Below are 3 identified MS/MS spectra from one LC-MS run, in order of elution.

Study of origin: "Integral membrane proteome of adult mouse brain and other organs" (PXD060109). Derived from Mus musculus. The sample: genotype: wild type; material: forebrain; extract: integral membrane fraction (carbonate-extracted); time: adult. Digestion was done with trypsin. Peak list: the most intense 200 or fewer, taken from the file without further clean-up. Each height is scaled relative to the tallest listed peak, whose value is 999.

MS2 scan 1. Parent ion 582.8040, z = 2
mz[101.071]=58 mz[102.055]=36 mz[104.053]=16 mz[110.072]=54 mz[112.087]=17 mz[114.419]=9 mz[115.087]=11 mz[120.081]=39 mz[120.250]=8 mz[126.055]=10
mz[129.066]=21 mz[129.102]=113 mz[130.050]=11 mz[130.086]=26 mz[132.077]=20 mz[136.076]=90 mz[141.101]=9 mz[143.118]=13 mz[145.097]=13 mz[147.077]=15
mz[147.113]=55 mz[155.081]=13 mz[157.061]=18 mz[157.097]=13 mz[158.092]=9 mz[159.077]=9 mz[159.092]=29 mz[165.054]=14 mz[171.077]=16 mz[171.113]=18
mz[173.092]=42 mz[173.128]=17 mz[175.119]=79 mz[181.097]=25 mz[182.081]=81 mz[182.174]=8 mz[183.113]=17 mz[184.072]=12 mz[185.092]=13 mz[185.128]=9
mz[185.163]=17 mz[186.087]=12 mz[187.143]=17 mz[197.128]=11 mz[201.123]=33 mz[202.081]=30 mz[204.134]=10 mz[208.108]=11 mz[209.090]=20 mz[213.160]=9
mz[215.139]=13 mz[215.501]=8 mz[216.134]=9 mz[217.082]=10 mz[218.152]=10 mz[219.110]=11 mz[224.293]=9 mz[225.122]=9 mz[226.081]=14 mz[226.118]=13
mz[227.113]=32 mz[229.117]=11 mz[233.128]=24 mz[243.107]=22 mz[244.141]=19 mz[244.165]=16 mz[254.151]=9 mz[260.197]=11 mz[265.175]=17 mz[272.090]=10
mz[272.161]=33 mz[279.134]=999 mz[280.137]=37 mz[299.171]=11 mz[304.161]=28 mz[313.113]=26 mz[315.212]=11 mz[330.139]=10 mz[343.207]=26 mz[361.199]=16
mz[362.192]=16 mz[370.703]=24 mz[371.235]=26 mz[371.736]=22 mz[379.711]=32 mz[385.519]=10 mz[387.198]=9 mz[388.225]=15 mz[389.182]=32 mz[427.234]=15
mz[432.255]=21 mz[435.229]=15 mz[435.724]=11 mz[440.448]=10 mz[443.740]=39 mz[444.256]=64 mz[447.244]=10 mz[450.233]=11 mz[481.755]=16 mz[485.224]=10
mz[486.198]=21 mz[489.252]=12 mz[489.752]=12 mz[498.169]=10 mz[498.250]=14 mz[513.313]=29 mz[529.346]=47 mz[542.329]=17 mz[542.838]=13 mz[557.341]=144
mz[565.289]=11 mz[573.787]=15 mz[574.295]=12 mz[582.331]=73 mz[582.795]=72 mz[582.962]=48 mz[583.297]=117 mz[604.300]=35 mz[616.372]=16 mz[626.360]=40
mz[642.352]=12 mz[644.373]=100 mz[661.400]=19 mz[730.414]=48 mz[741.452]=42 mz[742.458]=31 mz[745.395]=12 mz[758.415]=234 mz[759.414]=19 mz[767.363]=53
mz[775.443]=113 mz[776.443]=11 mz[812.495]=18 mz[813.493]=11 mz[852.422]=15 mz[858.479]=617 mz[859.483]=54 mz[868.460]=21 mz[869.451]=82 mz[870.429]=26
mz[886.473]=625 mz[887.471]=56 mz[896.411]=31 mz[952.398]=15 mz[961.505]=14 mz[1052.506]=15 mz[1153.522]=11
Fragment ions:
m/z 101.071: imm(Q)
m/z 112.087: imm(R-NH3)
m/z 136.076: imm(Y)
m/z 173.128: internal-VT-CO
m/z 182.081: y1
m/z 183.113: internal-VT-H2O
m/z 184.072: internal-SN-H2O
m/z 187.143: internal-TL-CO
m/z 197.128: internal-TL-H2O
m/z 201.123: internal-VT
m/z 202.081: internal-SN
m/z 215.139: internal-TL
m/z 226.118: internal-QP
m/z 227.113: b2-NH3
m/z 243.107: internal-NQ
m/z 244.141: b2
m/z 279.134: y2
m/z 280.137: y2 isotope
m/z 315.212: a3
m/z 330.139: internal-SNQ
m/z 343.207: b3
m/z 370.703: b7-H2O^2
m/z 379.711: b7^2
m/z 389.182: y3-H2O
m/z 427.234: b4-NH3
m/z 435.229: b8-NH3^2
m/z 443.740: b8^2
m/z 444.256: b4
m/z 529.346: a5
m/z 557.341: b5
m/z 626.360: b6-H2O
m/z 644.373: b6
m/z 758.415: b7
m/z 759.414: b7 isotope
m/z 858.479: a8
m/z 859.483: a8 isotope
m/z 868.460: b8-H2O
m/z 869.451: b8-NH3
m/z 886.473: b8
m/z 887.471: b8 isotope
Interpretation: SRVTLSNQPY
Est. probability: 0.99
Termini: one end was not made by the enzyme

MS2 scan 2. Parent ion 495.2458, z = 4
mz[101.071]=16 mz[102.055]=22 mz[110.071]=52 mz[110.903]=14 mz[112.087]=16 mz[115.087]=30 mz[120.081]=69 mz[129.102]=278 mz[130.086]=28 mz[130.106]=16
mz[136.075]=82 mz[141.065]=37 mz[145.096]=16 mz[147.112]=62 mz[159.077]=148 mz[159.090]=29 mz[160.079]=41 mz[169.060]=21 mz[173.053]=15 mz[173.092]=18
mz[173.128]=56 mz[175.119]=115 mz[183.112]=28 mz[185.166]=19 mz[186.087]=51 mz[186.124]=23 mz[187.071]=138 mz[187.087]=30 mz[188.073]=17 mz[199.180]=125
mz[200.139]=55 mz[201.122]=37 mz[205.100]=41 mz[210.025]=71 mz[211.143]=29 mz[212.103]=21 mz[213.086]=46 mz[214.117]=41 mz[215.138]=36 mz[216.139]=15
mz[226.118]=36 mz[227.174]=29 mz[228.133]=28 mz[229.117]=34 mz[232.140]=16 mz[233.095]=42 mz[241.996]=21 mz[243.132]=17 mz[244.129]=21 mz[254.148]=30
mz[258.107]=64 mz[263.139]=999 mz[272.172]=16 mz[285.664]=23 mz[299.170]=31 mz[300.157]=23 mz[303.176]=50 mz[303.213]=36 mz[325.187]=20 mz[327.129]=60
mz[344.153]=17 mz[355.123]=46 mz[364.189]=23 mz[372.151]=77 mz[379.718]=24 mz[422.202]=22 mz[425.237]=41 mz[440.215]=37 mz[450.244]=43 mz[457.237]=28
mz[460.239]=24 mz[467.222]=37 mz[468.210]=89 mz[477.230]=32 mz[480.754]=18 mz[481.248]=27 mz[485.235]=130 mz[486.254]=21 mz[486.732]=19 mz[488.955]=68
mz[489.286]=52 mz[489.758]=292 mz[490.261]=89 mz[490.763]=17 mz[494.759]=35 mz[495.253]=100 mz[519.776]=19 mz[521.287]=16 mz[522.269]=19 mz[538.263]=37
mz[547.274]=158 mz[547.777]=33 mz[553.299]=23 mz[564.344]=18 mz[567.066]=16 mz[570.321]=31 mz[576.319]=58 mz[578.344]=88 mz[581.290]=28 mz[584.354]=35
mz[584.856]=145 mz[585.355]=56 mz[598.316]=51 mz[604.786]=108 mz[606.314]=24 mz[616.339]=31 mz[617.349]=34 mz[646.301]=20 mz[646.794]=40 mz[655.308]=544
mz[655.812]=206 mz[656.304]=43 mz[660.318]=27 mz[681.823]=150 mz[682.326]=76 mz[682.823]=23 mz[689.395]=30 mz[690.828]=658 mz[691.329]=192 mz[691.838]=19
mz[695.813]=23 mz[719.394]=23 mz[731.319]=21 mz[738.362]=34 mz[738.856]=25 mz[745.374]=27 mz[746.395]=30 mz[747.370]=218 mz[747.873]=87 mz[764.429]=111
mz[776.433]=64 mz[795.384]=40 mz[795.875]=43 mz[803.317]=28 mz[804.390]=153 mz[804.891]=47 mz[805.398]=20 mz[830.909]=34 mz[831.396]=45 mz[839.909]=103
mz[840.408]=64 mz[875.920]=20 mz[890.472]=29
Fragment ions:
m/z 102.055: imm(E)
m/z 112.087: imm(R-NH3)
m/z 120.081: imm(F)
m/z 145.096: internal-AT-CO
m/z 159.077: internal-N[Deamidated]A-CO
m/z 160.079: internal-N[Deamidated]A-CO isotope
m/z 173.092: internal-AT
m/z 175.119: y1
m/z 186.087: internal-AN
m/z 187.071: internal-N[Deamidated]A
m/z 188.073: internal-N[Deamidated]A isotope
m/z 200.139: internal-NI-CO
m/z 201.122: a2
m/z 228.133: internal-NI
m/z 229.117: b2
m/z 232.140: y2
m/z 244.129: internal-DK
m/z 258.107: internal-N[Deamidated]AA
m/z 299.170: internal-ANI
m/z 300.157: b3
m/z 303.176: y3
m/z 372.151: internal-N[Deamidated]AAN
m/z 425.237: y7^2
m/z 450.244: y4
m/z 457.237: a5
m/z 467.222: b5-H2O
m/z 468.210: b5-NH3
m/z 480.754: y8-H2O^2
m/z 481.248: y8-NH3^2
m/z 485.235: b5
m/z 489.758: y8^2
m/z 490.261: y8^2 isotope
m/z 490.763: y8^2 2nd isotope
m/z 538.263: y9-H2O^2
m/z 547.274: y9^2
m/z 547.777: y9^2 isotope
m/z 570.321: a6
m/z 578.344: y5
m/z 581.290: b6-NH3
m/z 598.316: b6
m/z 604.786: y10^2
m/z 646.301: y11-H2O^2
m/z 646.794: y11-NH3^2
m/z 655.308: y11^2
m/z 655.812: y11^2 isotope
m/z 681.823: y12-H2O^2
m/z 682.326: y12-H2O^2 isotope
m/z 682.823: y12-H2O^2 2nd isotope
m/z 690.828: y12^2
m/z 691.329: y12^2 isotope
m/z 738.362: y13-H2O^2
m/z 747.370: y13^2
m/z 747.873: y13^2 isotope
m/z 795.384: y14-H2O^2
m/z 795.875: y14-NH3^2
m/z 804.390: y14^2
m/z 804.891: y14^2 isotope
m/z 805.398: y14^2 2nd isotope
m/z 830.909: y15-H2O^2
m/z 831.396: y15-NH3^2
m/z 839.909: y15^2
m/z 840.408: y15^2 isotope
Interpretation: IN[Deamidated]AANIATDDERDKFAGR
Est. probability: 0.98

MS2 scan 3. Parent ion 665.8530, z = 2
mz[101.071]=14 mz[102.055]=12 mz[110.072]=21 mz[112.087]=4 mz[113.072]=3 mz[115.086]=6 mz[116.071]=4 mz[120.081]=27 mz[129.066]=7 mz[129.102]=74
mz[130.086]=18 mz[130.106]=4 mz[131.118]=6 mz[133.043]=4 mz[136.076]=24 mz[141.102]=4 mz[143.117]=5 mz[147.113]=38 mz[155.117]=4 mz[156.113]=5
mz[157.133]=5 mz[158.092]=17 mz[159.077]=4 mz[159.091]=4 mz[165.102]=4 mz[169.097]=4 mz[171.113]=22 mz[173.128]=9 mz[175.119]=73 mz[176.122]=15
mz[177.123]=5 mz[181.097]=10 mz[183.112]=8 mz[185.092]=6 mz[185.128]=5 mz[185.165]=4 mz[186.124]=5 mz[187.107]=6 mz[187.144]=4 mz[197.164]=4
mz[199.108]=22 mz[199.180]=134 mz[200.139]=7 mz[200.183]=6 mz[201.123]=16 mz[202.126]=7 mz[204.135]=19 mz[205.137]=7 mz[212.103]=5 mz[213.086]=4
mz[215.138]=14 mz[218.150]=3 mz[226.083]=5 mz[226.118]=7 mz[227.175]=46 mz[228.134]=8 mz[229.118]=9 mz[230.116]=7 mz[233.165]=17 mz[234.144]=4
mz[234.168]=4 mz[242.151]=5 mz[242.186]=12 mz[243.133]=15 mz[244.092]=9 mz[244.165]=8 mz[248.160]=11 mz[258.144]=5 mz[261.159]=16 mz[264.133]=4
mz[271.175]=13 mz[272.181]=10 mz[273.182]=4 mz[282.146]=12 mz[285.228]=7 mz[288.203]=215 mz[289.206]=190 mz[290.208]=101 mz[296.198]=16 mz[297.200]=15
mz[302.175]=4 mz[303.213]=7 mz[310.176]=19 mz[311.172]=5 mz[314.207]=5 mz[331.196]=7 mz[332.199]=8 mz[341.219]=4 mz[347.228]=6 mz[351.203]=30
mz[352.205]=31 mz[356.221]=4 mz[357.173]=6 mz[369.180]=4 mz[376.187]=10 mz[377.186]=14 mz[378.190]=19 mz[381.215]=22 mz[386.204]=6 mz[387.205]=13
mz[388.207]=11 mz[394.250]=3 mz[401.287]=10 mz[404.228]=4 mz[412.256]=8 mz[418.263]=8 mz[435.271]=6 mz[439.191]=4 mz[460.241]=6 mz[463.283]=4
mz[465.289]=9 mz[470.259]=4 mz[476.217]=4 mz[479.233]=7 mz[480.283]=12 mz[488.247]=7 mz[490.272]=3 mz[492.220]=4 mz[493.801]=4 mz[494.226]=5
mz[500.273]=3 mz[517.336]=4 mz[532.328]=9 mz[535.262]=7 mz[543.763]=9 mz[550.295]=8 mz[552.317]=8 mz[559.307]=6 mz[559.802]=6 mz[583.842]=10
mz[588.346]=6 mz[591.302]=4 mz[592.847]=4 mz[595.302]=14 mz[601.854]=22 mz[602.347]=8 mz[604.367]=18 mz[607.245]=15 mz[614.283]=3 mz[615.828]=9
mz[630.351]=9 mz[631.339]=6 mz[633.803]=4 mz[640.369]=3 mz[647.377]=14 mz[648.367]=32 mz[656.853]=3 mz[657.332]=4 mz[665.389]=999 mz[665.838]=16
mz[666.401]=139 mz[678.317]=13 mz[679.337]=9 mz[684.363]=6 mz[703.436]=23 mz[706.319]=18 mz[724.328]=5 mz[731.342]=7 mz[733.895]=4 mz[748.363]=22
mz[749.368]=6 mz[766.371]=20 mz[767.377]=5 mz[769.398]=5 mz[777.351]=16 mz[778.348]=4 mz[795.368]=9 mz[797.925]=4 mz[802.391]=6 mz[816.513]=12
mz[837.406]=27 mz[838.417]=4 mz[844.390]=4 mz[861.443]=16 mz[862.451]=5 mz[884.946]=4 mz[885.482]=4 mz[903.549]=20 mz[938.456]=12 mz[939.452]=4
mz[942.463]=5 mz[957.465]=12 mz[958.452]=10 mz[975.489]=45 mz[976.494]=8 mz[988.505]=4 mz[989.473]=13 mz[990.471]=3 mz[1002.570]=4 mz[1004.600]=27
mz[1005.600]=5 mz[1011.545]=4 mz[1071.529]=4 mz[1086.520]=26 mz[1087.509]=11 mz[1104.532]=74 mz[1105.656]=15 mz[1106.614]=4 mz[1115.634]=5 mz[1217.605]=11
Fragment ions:
m/z 102.055: imm(E)
m/z 110.072: imm(H)
m/z 129.102: y1-H2O
m/z 130.086: y1-NH3
m/z 130.106: y1-H2O isotope
m/z 136.076: imm(Y)
m/z 147.113: y1
m/z 199.180: a2
m/z 200.183: a2 isotope
m/z 227.175: b2
m/z 310.176: y2
m/z 356.221: b3
m/z 381.215: y3
m/z 439.191: internal-H[Oxidation]DVA
m/z 470.259: b4
m/z 480.283: y4
m/z 488.247: y8^2
m/z 543.763: y9-H2O^2
m/z 595.302: y5
m/z 656.853: p-H2O^2
m/z 731.342: y6-NH3
m/z 748.363: y6
m/z 749.368: y6 isotope
m/z 861.443: y7
m/z 862.451: y7 isotope
m/z 958.452: y8-NH3
m/z 975.489: y8
m/z 976.494: y8 isotope
m/z 1086.520: y9-H2O
m/z 1087.509: y9-NH3
m/z 1104.532: y9
m/z 1217.605: y10
Interpretation: IIENLH[Oxidation]DVAYK
Est. probability: 0.90